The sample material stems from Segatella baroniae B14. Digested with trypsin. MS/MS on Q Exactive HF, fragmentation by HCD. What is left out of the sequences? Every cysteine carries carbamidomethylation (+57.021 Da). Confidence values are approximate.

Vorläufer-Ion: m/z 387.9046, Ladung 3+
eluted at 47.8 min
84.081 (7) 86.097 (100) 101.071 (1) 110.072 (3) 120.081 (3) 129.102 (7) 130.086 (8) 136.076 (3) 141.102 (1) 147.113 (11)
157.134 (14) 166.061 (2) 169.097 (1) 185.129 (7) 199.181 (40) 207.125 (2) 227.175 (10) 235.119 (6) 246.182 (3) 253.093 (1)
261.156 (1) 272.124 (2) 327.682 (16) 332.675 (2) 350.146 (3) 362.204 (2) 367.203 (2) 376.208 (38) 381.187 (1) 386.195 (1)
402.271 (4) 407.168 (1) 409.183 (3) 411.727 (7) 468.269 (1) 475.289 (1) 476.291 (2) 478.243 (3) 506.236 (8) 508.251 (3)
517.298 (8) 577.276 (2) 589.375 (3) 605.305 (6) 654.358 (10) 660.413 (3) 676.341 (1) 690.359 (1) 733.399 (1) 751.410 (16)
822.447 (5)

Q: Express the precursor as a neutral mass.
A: The expression (m/z − 1.00728) × 3 evaluates to 1160.692 Da.

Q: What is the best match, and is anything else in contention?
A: LIIAPHDGVVK
Match confidence: 0.99
Not ruled out: nothing close

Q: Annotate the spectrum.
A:
imm(L/I): 86.097
a2: 199.181
y7++: 376.208
y6++: 327.682
y7: 751.410
int IA-CO: 157.134
y1: 147.113
y6: 654.358
b2: 227.175
int PHDGV: 506.236
y5: 517.298
y1-NH3: 130.086
y1-H2O: 129.102
imm(K-NH3): 84.081
int IA: 185.129
y8++: 411.727
int PH: 235.119
int PHDGVV: 605.305
y8: 822.447
y4: 402.271
int HDGV: 409.183
imm(H): 110.072
y2: 246.182
int PHD: 350.146
y7-H2O++: 367.203
int DGV: 272.124
int PH-CO: 207.125
int PHDG: 407.168
int AP-CO: 141.102
int AP: 169.097
y7-H2O: 733.399
int HD: 253.093
y9++: 468.269

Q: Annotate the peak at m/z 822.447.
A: m/z 822.447 is due to y8, that is, the last 8 residues (APHDGVVK), charge 1+.